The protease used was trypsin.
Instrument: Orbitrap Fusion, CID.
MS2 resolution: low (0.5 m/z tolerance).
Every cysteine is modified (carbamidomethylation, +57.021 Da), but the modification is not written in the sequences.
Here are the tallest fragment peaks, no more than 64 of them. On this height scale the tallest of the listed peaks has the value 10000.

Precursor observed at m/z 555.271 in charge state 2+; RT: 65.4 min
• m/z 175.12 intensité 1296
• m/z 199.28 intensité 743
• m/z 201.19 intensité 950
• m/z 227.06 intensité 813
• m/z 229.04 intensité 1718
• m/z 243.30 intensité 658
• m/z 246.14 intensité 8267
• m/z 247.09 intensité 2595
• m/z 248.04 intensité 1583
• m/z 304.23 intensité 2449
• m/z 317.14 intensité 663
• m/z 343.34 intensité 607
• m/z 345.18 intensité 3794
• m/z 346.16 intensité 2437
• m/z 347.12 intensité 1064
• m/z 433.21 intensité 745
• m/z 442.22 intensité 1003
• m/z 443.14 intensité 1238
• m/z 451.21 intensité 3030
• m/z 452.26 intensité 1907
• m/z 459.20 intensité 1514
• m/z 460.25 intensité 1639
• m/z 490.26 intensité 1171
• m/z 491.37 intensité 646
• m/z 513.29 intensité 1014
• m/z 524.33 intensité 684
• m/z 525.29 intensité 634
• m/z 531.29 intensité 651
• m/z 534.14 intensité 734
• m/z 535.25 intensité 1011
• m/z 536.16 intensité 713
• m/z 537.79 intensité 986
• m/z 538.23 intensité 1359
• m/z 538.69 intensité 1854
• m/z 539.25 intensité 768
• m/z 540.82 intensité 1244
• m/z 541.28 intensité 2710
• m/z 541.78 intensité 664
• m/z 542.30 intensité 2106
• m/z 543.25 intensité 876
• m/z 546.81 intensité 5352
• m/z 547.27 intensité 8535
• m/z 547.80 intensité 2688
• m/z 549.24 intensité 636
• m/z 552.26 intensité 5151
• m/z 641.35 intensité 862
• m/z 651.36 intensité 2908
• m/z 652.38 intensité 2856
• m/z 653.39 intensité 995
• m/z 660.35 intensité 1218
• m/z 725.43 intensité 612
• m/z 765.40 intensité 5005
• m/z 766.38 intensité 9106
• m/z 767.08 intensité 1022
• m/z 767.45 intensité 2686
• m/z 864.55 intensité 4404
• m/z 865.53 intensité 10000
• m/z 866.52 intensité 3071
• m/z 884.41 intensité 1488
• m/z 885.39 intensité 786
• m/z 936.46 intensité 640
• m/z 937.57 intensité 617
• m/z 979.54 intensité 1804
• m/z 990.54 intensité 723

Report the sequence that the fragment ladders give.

Taking the precursor at m/z 555.271 with its charge of 2+, we get a neutral mass of 1108.527 Da.

The y series is read from the C-terminus and starts from water plus a proton (19.018):
y1 175.12: +156.10 = R
y2 304.23: +129.11 = E
y3 451.21: +146.98 = F
y4 552.26: +101.05 = T
y5 651.36: +99.10 = V
y6 765.40: +114.04 = N
y7 864.55: +99.15 = V
How far from the last y ion to MH+? 244.98 = a gap consistent with M + N

The b series goes from the N-terminus, and its starting value is a proton (1.007):
b2 246.14: +245.13 = a gap consistent with M + N
b3 345.18: +99.04 = V
b4 459.20: +114.02 = N

Result: [245.13]VNVTFER, incomplete where a mass is shown.

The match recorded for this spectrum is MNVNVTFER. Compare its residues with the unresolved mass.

Gap 245.13 -> MN (245.083)
Whole peptide: calculated 1108.534 Da, measured 1108.527.

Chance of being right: 0.99
Identified fragments: y1 +R (175.12), y2 +E (304.23), y3 +F (451.21), y4 +T (552.26), y5 +V (651.36), y6 +N (765.40), y7 +V (864.55), b2 +MN (246.14), b3 +V (345.18), b4 +N (459.20), y3-H2O (433.21), y4-NH3 (535.25), b2-NH3 (229.04), b4-NH3 (442.22), b5-NH3 (541.28), b6-H2O (641.35), a3 (317.14)